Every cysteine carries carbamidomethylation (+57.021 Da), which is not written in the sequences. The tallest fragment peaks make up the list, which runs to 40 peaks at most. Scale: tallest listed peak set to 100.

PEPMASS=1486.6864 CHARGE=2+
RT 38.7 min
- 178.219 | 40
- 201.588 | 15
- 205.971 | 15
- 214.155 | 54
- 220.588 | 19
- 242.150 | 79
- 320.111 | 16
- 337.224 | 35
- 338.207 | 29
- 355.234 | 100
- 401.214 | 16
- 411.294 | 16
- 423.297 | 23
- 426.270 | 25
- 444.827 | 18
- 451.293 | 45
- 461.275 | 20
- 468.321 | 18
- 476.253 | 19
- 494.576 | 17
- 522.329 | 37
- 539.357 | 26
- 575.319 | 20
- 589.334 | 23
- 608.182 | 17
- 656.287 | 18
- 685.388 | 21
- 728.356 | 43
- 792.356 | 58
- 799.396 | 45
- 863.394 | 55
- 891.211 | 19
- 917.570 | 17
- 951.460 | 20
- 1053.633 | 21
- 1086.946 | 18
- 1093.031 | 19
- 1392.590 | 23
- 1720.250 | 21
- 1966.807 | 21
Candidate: QILIAYVTGATNGYDHNYDAPTM[Oxidation]DANK (strong, 90%)
Modifications: oxidation on M23
Elemental formula: C129H194N34O45S
Calculated monoisotopic mass: 2971.3658 Da
Mass error: -2.5 ppm
Cleavages seen: 7 of 26
Source protein: T9SS C-terminal target domain-containing protein (Fjoh_2703, A5FGD6)
Taxon: Flavobacterium johnsoniae
Neutral mass: 2971.358 Da
Order not fixed by the main ion series: Q1-I2, Y6-D15, H16-D19, P21-K27
Peaks accounted for:
- 178.219 | 40 <unassigned>
- 201.588 | 15 <unassigned>
- 205.971 | 15 <unassigned>
- 214.155 | 54 <a2>
- 220.588 | 19 <unassigned>
- 242.150 | 79 <b2>
- 320.111 | 16 <unassigned>
- 337.224 | 35 <b3-H2O>
- 338.207 | 29 <b3-NH3>
- 355.234 | 100 <b3>
- 401.214 | 16 <unassigned>
- 411.294 | 16 <unassigned>
- 423.297 | 23 <unassigned>
- 426.270 | 25 <unassigned>
- 444.827 | 18 <unassigned>
- 451.293 | 45 <b4-NH3>
- 461.275 | 20 <internal LIAY>
- 468.321 | 18 <b4>
- 476.253 | 19 <unassigned>
- 494.576 | 17 <unassigned>
- 522.329 | 37 <b5-NH3>
- 539.357 | 26 <b5>
- 575.319 | 20 <unassigned>
- 589.334 | 23 <unassigned>
- 608.182 | 17 <unassigned>
- 656.287 | 18 <unassigned>
- 685.388 | 21 <b6-NH3>
- 728.356 | 43 <y7-CH4SO>
- 792.356 | 58 <y7>
- 799.396 | 45 <y8-CH4SO>
- 863.394 | 55 <y8>
- 891.211 | 19 <unassigned>
- 917.570 | 17 <unassigned>
- 951.460 | 20 <unassigned>
- 1053.633 | 21 <unassigned>
- 1086.946 | 18 <unassigned>
- 1093.031 | 19 <unassigned>
- 1392.590 | 23 <y12>
- 1720.250 | 21 <unassigned>
- 1966.807 | 21 <unassigned>

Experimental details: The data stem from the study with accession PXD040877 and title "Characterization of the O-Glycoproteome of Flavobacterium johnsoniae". The sample was taken from Flavobacterium johnsoniae UW101. Protein cleavage by trypsin. The data come from Orbitrap Fusion Lumos.